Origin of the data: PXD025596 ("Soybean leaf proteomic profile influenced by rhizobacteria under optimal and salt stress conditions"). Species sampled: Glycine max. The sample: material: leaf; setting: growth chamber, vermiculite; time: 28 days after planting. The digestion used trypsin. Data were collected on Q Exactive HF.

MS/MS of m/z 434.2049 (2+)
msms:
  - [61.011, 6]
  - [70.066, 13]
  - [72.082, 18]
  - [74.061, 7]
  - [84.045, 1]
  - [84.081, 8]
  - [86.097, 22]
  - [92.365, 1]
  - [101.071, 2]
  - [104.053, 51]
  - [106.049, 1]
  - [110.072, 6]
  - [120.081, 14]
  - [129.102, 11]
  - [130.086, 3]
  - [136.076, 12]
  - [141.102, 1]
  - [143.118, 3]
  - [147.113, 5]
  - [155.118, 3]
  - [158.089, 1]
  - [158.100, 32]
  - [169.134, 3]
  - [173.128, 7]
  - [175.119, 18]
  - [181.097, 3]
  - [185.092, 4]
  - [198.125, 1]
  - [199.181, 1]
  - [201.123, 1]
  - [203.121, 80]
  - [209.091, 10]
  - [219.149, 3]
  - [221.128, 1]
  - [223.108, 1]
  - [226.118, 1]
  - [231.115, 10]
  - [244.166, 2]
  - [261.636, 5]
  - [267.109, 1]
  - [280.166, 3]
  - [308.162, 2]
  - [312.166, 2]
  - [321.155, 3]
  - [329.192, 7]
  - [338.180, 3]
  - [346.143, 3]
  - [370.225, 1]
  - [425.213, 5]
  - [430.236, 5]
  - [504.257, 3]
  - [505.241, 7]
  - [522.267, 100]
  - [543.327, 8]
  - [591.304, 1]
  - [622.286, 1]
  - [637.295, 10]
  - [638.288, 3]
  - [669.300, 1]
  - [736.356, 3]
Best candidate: MVDPSYR (0.99)
Elemental formula: C37H58N10O12S; Intensity explained: 64%; Residues the ladder does not order: none
Fragment matches: 522.267 (y4), 203.121 (a2), 104.053 (Imm-M), 72.082 (Imm-V), 175.119 (y1), 70.066 (Imm-P), 136.076 (Imm-Y), 637.295 (y5), 231.115 (b2), 505.241 (y4-NH3), 261.636 (y4++), 425.213 (y3), 185.092 (int. PS), 321.155 (y2-NH3), 504.257 (y4-H2O), 346.143 (b3), 736.356 (y6), 338.180 (y2)